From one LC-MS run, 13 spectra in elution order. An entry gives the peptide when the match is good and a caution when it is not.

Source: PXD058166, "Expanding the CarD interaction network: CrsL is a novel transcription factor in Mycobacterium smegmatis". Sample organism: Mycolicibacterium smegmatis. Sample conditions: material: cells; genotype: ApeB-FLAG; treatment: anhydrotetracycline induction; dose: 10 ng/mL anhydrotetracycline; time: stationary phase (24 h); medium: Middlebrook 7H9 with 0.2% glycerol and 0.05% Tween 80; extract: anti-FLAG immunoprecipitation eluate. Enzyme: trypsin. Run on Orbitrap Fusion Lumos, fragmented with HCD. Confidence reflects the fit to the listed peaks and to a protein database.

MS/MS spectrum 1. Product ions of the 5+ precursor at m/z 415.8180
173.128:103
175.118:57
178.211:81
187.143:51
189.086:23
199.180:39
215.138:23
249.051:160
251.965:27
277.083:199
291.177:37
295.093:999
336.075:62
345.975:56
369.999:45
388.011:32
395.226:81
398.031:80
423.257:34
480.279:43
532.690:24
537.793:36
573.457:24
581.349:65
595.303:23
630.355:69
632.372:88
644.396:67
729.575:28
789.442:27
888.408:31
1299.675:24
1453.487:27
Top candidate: LTLRDESADDGIAHH[Carbamidomethyl]LVR
Est. probability: 0.40
Peak annotations: {"175.118": "y1", "187.143": "a2", "215.138": "b2", "291.177": "y4++", "395.226": "y6++", "480.279": "y8++", "537.793": "y9++", "581.349": "y4", "595.303": "y10++", "789.442": "y6"}

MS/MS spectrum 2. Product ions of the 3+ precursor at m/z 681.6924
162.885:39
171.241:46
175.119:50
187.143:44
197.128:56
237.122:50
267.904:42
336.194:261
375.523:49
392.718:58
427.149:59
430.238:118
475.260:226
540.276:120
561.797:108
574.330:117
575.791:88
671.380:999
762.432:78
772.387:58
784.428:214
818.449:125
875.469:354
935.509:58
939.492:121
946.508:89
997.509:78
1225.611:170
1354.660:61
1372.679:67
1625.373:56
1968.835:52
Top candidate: LLDRPTN[Deamidated]GAGTAGFPVVSGGR
Est. probability: 0.80
Peak annotations: {"175.119": "y1", "197.128": "PV internal", "336.194": "y7++", "475.260": "y5", "540.276": "b11-H2O++", "574.330": "y6", "575.791": "b12-H2O++", "671.380": "y7", "818.449": "y8", "875.469": "y9", "939.492": "b9", "946.508": "y10", "1225.611": "b13", "1354.660": "b14-H2O", "1372.679": "b14"}

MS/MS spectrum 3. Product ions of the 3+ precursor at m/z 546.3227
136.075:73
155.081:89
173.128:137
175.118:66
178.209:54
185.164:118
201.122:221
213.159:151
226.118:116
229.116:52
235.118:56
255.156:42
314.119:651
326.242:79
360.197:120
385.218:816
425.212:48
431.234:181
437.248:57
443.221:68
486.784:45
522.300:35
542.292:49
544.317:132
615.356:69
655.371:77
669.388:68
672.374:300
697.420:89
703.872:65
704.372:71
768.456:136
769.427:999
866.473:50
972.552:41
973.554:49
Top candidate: VLIVGSAGAVPGALAGQR picked at isotope +1
Est. probability: 0.99
Formula: C72H126N22O21 | Protein: Metallo-beta-lactamase superfamily protein (MSMEG_6071, A0R555)
Peak annotations: {"155.081": "PG internal", "175.118": "y1", "185.164": "a2", "213.159": "b2", "226.118": "PGA internal", "326.242": "b3", "360.197": "y3", "385.218": "y8++", "431.234": "y4", "544.317": "y5", "615.356": "y6", "672.374": "y7", "697.420": "b8", "768.456": "b9", "769.427": "y8"}

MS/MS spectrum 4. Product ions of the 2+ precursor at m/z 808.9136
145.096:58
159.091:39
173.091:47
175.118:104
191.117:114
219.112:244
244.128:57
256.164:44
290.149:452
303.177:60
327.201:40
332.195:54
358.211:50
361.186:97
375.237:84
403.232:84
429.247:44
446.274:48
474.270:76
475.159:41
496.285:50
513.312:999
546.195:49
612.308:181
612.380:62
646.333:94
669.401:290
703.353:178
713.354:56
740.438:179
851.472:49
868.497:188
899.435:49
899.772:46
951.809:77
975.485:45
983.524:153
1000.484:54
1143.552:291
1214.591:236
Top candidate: AFALAC[Carbamidomethyl]DQAGVPLQR
Est. probability: 0.99
Formula: C70H113N21O21S | Error: -0.9 ppm | Protein: Probable M18 family aminopeptidase 2 (apeB, I7FLC6)
Peak annotations: {"175.118": "y1", "191.117": "a2", "219.112": "b2", "256.164": "ALA internal", "290.149": "b3", "303.177": "y2", "332.195": "FAL internal", "375.237": "a4", "403.232": "b4", "446.274": "a5", "474.270": "b5", "475.159": "AC[Carbamidomethyl]DQ internal", "496.285": "y4-NH3", "513.312": "y4", "612.380": "y5", "669.401": "y6", "740.438": "y7", "851.472": "y8-NH3", "868.497": "y8", "983.524": "y9", "1143.552": "y10", "1214.591": "y11"}

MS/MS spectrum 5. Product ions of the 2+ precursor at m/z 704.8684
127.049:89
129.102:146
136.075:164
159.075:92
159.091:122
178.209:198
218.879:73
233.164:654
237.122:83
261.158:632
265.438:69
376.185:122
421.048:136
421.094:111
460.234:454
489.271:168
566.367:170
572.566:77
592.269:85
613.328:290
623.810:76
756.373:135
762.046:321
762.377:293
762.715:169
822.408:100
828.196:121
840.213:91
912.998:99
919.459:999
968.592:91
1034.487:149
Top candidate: LFLDPGFEQSVR picked at isotope +1
Est. probability: 0.90
Formula: C65H98N16O19 | Protein: Pyruvate ferredoxin/flavodoxin oxidoreductase family protein (MSMEG_5100, A0R2G2)
Peak annotations: {"233.164": "a2", "261.158": "b2", "376.185": "FLD internal", "460.234": "y8++", "489.271": "b4", "822.408": "y7", "919.459": "b8", "1034.487": "y9"}

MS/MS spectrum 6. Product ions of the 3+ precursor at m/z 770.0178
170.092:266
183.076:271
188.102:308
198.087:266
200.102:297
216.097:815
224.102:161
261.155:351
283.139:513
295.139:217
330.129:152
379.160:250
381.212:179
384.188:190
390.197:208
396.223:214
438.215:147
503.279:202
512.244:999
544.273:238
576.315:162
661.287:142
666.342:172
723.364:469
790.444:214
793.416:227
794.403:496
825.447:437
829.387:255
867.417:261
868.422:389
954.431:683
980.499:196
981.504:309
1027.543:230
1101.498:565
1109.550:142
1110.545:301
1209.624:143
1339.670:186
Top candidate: [Carbamidomethyl]-SAYPGQITSNMFC[Carbamidomethyl]AGYLEGGK
Est. probability: 0.70
Peak annotations: {"188.102": "a2", "198.087": "b2-H2O", "216.097": "b2", "261.155": "y3", "283.139": "PGQ internal", "379.160": "b3", "390.197": "y4", "396.223": "PGQI internal", "503.279": "y5", "661.287": "b6", "666.342": "y6", "723.364": "y7", "794.403": "y8", "954.431": "y9", "1101.498": "y10"}

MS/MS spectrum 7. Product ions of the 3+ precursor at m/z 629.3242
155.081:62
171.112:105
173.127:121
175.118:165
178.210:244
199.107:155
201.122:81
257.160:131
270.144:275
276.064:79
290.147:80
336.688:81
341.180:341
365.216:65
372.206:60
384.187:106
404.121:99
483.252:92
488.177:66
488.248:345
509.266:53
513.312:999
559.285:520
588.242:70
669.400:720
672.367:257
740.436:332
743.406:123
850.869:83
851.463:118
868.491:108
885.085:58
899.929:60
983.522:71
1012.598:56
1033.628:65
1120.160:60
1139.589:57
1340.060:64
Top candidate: [Delta:H(2)C(2)]-TAAAFALAC[Carbamidomethyl]DQAGVPLQR
Est. probability: 0.90
Error: -0.4 ppm | Protein: Probable M18 family aminopeptidase 2 (apeB, I7FLC6)
Peak annotations: {"171.112": "a2", "175.118": "y1", "199.107": "b2", "257.160": "y4++", "270.144": "b3", "276.064": "C[Carbamidomethyl]D internal", "290.147": "AAF internal", "341.180": "b4", "404.121": "C[Carbamidomethyl]DQ internal", "488.248": "b5", "513.312": "y4", "559.285": "b6", "669.400": "y6", "672.367": "b7", "740.436": "y7", "743.406": "b8", "851.463": "y8-NH3", "868.491": "y8", "983.522": "y9"}

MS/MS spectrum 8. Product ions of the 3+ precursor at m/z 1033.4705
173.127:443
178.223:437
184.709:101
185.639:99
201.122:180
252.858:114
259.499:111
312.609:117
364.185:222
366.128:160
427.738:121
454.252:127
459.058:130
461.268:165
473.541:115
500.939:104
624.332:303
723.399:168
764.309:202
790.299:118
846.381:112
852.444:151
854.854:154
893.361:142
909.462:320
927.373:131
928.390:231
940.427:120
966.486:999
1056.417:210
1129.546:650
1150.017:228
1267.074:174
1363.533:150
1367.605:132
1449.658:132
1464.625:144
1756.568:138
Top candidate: SLYSDAYYTRDEFDELYGGEVYNTVK picked at isotope +1
Est. probability: 0.90
Formula: C140H197N31O49 | Protein: Delta(24)-sterol reductase (MSMEG_6283, A0R5R4)
Peak annotations: {"173.127": "a2", "201.122": "b2", "364.185": "b3", "366.128": "YSD internal", "461.268": "y4", "624.332": "y5", "723.399": "y6", "852.444": "y7", "854.854": "b14-H2O++", "909.462": "y8", "928.390": "b15++", "966.486": "y9", "1129.546": "y10", "1367.605": "y23++", "1464.625": "b12"}

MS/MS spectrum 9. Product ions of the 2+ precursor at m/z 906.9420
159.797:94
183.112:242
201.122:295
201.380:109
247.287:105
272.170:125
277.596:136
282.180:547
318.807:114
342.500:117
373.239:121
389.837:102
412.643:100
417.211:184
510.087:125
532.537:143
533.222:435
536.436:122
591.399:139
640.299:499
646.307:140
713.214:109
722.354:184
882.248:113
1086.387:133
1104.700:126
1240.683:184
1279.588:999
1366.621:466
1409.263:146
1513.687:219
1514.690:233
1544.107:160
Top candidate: VTVFSPSEW[Dioxidation]ELSFPR
Est. probability: 0.35
Peak annotations: {"183.112": "b2-H2O", "201.122": "b2", "272.170": "y2", "282.180": "b3-H2O", "640.299": "y10++", "1279.588": "y10", "1366.621": "y11", "1513.687": "y12", "1514.690": "y12 13C"}

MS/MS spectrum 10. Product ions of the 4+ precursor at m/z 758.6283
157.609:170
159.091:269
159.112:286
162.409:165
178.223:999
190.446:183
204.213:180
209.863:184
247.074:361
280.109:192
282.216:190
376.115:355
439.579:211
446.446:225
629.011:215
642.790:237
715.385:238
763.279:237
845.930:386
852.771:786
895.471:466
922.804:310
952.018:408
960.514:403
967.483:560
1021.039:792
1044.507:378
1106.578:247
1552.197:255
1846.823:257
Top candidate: MDEVGWTTAHIVGNSLGGWVAFELERR picked at isotope +1
Est. probability: 0.90
Formula: C135H204N38O40S | Protein: Hydrolase, alpha/beta fold family protein, putative (MSMEG_1655, A0QSZ4)
Peak annotations: {"159.091": "W immonium", "247.074": "b2", "376.115": "b3", "845.930": "y15++", "852.771": "y23+++", "895.471": "y16++", "952.018": "y17++", "1106.578": "y20++"}

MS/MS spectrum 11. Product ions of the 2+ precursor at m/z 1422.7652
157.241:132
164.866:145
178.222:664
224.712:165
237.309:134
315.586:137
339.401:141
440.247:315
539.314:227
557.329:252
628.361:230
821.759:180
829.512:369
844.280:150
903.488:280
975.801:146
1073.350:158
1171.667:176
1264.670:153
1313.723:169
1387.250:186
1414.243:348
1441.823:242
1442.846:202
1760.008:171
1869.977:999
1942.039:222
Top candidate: TLTAAVAQFAPSEDKAANLDTIVDLLR picked at isotope +1
Est. probability: 0.90
Formula: C125H207N33O42 | Protein: Nitrilase/cyanide hydratase and apolipoprotein N-acyltransferase (MSMEG_3347, A0QXL6)
Peak annotations: {"440.247": "b5-H2O", "539.314": "b6-H2O", "557.329": "b6", "628.361": "b7", "829.512": "y7", "903.488": "b9", "1171.667": "y10", "1264.670": "y24++", "1313.723": "y12", "1441.823": "y13", "1869.977": "y17"}

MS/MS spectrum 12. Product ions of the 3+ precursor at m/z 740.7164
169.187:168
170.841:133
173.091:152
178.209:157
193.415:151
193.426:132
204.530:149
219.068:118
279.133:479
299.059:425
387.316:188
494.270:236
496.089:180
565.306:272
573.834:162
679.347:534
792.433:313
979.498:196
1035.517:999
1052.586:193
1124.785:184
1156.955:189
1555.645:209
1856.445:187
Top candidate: TAVDIAQTVDAVGGELNAFTAR picked at isotope +1
Est. probability: 0.90
Formula: C95H155N27O34
Peak annotations: {"173.091": "b2", "494.270": "y4", "565.306": "y5", "679.347": "y6", "792.433": "y7", "1035.517": "y10"}

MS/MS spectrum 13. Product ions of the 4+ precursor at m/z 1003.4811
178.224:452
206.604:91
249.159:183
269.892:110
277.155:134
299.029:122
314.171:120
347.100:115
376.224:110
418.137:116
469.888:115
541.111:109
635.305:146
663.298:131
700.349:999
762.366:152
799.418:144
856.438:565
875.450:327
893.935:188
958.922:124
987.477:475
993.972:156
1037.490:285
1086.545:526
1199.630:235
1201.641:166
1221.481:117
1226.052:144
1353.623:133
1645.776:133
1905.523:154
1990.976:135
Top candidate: YLGDDVVLPDSLTATNDFSEAAAC[Carbamidomethyl]ADVIVMGVPSHGFR picked at isotope +1
Est. probability: 0.80
Next best: YLGDDVVLPDSLTATN[Deamidated]DFSEAAAC[Carbamidomethyl]ADVIVMGVPSHGFR, probability 0.10
Protein: Glycerol-3-phosphate dehydrogenase [NAD(P)+] (gpsA, A0QRJ6)
Peak annotations under the best match: {"249.159": "a2", "277.155": "b2", "314.171": "DVV internal", "347.100": "C[Carbamidomethyl]AD internal", "418.137": "AC[Carbamidomethyl]AD internal", "635.305": "a6", "663.298": "b6", "700.349": "y6", "762.366": "b7", "799.418": "y7", "856.438": "y8", "875.450": "b8", "893.935": "y17++", "987.477": "y9", "993.972": "y19++", "1037.490": "y20++", "1086.545": "y10", "1199.630": "y11", "1353.623": "y26-NH3++"}